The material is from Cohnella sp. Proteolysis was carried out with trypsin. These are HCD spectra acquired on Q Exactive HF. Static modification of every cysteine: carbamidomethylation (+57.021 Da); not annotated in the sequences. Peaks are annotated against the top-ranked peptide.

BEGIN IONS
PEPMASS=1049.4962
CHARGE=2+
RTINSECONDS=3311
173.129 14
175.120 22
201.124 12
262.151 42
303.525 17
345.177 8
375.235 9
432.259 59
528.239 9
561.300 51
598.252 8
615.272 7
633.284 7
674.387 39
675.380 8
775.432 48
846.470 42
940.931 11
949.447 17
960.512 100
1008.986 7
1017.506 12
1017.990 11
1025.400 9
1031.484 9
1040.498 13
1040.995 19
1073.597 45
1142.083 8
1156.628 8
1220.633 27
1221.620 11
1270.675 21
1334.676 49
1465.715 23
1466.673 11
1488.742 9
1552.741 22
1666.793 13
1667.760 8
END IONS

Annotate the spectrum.
y(1) +R 175.120; y(2) +S 262.151; y(3) +L 375.235; y(4) +G 432.259; y(5) +E 561.300; y(6) +L 674.387; y(7) +T 775.432; y(8) +A 846.470; y(9) +N 960.512; y(10) +I 1073.597; y(11) +M[Oxidation] 1220.633; y(12) +N 1334.676; y(13) +M 1465.715; y(14) +S 1552.741; y(15) +N 1666.793; y(18)(2+) +GSS 949.447; b(2) +SL 201.124; b(4) +GS 345.177; b(7) +SNS 633.284; b(10) +MNM[Oxidation] 1025.400; y(11)-CH4SO 1156.628; y(12)-CH4SO 1270.675; y(14)-CH4SO 1488.742; y(18)-NH3(2+) 940.931; b(6)-H2O 528.239; b(7)-H2O 615.272; a(2) 173.129; prec-CH4SO(2+) 1017.506; prec-H2O(2+) 1040.498; prec-NH3(2+) 1040.995

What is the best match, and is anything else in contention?
SLGSSNSMNM[Oxidation]INATLEGLSR
Certainty: 0.90

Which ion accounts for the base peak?
What appears at m/z 960.512 is y(9), namely the last 9 residues (NATLEGLSR), charge 1+.

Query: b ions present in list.
b2, b4, b7 and b10.

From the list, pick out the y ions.
y1, y2, y3, y4, y5, y6, y7, y8, y9, y10, y11, y12, y13, y14, y15 and y18.